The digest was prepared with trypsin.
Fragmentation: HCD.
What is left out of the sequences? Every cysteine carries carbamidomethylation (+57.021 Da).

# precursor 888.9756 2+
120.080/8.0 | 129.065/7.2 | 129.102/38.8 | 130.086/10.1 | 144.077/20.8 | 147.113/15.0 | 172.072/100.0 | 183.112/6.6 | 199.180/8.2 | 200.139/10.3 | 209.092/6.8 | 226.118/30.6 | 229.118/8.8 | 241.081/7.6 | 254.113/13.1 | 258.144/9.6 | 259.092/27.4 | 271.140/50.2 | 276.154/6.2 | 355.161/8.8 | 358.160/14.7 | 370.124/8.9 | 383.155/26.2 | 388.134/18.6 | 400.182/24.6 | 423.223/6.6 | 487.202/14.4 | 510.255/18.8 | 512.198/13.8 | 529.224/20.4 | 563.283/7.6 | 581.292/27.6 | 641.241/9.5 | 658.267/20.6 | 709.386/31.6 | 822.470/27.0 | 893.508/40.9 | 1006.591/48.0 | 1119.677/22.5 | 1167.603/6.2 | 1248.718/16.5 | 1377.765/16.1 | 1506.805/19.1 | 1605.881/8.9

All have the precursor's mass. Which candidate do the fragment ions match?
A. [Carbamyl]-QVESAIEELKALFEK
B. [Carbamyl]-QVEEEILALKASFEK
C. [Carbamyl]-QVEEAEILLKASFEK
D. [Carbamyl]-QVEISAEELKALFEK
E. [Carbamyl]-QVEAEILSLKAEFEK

(B)

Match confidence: almost certain
Labelled peaks: 147.113 -> y1, 276.154 -> y2, 423.223 -> y3, 510.255 -> y4, 581.292 -> y5, 709.386 -> y6, 822.470 -> y7, 893.508 -> y8, 1006.591 -> y9, 1119.677 -> y10, 1248.718 -> y11, 1377.765 -> y12, 1506.805 -> y13, 1605.881 -> y14, 172.072 -> b1, 271.140 -> b2, 400.182 -> b3, 529.224 -> b4, 658.267 -> b5, 129.102 -> y1-H2O, 130.086 -> y1-NH3, 258.144 -> y2-H2O, 563.283 -> y5-H2O, 254.113 -> b2-NH3, 383.155 -> b3-NH3, 512.198 -> b4-NH3, 641.241 -> b5-NH3, 144.077 -> a1, 200.139 -> int(KA), 229.118 -> int(VE), 241.081 -> int(EE-H2O), 259.092 -> int(EE), 358.160 -> int(VEE), 370.124 -> int(EEE-H2O), 388.134 -> int(EEE), 487.202 -> int(VEEE), 120.080 -> Imm-F